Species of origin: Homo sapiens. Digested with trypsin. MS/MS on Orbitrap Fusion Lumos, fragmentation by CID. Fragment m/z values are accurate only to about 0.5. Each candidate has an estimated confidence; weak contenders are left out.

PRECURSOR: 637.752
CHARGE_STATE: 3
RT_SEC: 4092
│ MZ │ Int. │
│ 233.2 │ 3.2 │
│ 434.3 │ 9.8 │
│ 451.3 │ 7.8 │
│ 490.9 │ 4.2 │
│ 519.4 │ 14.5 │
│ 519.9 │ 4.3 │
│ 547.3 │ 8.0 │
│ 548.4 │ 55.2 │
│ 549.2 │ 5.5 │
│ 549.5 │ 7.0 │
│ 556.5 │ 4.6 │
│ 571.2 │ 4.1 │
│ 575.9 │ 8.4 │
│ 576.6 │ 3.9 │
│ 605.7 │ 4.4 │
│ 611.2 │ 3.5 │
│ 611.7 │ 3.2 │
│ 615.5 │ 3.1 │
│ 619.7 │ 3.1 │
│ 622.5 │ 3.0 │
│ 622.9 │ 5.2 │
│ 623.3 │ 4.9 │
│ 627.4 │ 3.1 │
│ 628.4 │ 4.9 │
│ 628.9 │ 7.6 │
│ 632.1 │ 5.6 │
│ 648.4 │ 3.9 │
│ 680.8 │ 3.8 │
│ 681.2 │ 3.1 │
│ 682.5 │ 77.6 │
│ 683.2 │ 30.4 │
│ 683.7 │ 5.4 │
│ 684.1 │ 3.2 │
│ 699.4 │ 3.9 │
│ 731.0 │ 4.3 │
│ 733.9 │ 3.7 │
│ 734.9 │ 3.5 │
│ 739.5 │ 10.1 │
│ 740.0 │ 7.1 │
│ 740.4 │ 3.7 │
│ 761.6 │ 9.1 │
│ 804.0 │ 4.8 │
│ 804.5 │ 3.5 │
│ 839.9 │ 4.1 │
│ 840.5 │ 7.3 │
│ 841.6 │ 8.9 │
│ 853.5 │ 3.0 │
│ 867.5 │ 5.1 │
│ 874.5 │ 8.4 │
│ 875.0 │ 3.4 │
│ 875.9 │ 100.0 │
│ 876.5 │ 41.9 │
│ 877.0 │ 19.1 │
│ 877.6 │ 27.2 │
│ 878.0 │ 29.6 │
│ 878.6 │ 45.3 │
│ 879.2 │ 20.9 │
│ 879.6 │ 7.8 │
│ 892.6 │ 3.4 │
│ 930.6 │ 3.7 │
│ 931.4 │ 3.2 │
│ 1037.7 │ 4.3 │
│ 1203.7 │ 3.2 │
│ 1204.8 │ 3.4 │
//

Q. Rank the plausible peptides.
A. [TMTpro]-ELTLLGK[TMTpro]PK[TMTpro] (almost certain, 99%)

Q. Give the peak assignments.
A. b1 (434.3) | y1 (451.3) | y3^2 (490.9) | y4^2 or a2 (519.4) | b2 (547.3) | y2 (548.4) | y5^2 (575.9) | b3 (648.4) | b7^2 (682.5) | y7^2 (683.2) | y8^2 (739.5) | b4 (761.6) | b5 (874.5) | y4 (1037.7)

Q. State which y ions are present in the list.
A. y1, y2, y3, y4, y5, y7 and y8.

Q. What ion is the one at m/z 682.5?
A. The peak at m/z 682.5 belongs to b7^2, i.e. the first 7 residues (ELTLLGK), charge 2+.

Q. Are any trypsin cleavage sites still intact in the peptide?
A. It has none.